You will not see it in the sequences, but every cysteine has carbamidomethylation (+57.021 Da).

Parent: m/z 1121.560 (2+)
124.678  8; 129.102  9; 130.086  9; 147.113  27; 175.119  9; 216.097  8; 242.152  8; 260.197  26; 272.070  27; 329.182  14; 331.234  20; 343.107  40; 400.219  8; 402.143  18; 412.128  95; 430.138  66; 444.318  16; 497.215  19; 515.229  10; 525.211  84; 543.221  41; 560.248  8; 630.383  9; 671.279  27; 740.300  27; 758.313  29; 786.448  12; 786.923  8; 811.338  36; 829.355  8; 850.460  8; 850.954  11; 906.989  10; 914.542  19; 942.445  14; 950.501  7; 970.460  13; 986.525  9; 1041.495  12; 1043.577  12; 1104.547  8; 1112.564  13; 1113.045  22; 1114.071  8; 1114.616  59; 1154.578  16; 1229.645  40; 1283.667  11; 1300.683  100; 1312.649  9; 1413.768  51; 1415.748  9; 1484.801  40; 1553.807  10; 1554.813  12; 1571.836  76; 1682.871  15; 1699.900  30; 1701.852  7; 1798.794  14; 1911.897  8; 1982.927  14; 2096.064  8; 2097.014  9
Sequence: (-17.03)-QCASLQSAIADAEQRGELALK
Estimated confidence: 99%
Also possible: nothing close
Modifications: cyclisation to pyroglutamate on the N-terminus
Monoisotopic mass: 2241.1059 Da
Share of listed intensity explained: 88%
Stretches of unproven order: Q1-C2, Q14-R15, G16-E17
Interpreted peaks: y1 +K 147.113; y2 +L 260.197; y3 +A 331.234; y4 +L 444.318; y6 +GE 630.383; y8 +QR 914.542; y9 +E 1043.577; y10 +A 1114.616; y11 +D 1229.645; y12 +A 1300.683; y13 +I 1413.768; y14 +A 1484.801; y15 +S 1571.836; y16 +Q 1699.900; y16 2+ 850.460; y17 2+ +L 906.989; y18 2+ +S 950.501; b2 +(-17.03)-QC 272.070; b3 +A 343.107; b4 +S 430.138; b5 +L 543.221; b6 +Q 671.279; b7 +S 758.313; b8 +A 829.355; b9 +I 942.445; b17 1798.794; b18 +L 1911.897; b19 +A 1982.927; y1-H2O 129.102; y1-NH3 130.086; y12-NH3 1283.667; y15-H2O 1553.807; y15-NH3 1554.813; y16-NH3 1682.871; b4-H2O 412.128; b5-H2O 525.211; b7-H2O 740.300; b8-H2O 811.338; a4 402.143; a5 515.229; parent-H2O 2+ 1112.564; parent-NH3 2+ 1113.045; internal QS 216.097; internal LQ 242.152; internal SLQ 329.182; internal ASLQ 400.219; y16 2+ isotope 850.954

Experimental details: This one is from Bos taurus. Sample conditions: strain: Holstein; material: rumen epithelium. Peptides were generated by digestion with trypsin. Instrument: Q Exactive HF, HCD.